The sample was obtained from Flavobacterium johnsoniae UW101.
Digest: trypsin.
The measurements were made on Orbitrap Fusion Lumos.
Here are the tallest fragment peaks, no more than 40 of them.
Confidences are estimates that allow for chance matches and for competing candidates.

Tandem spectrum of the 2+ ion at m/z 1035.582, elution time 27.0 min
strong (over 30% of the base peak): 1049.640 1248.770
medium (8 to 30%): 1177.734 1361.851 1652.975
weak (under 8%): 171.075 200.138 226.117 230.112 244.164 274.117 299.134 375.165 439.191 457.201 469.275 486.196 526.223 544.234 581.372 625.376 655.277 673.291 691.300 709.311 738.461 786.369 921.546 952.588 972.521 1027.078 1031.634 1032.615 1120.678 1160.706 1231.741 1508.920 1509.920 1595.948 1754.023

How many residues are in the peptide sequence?
19 residues long.

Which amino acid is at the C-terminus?
K, lysine.

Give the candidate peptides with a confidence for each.
STQTGSFIAKPTILRPQPK (0.99)

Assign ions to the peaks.
y9 1049.640; y11 1248.770; y10 1177.734; y12 1361.851; y15 1652.975; y13 M+1 1509.920; y13 1508.920; y9-NH3 1032.615; b7-H2O 691.300; internal TQ 230.112; y16 1754.023; y14 1595.948; b3-H2O 299.134; y2 244.164; b2-H2O 171.075; b6-H2O 544.234; prec-NH3++ 1027.078; y4 469.275; y8 952.588; y11-NH3 1231.741; y10-NH3 1160.706; y5 625.376; internal PTILR 581.372; y6 738.461; y9-H2O 1031.634; b5-H2O 457.201; b7 709.311; internal AK 200.138; internal PQ 226.117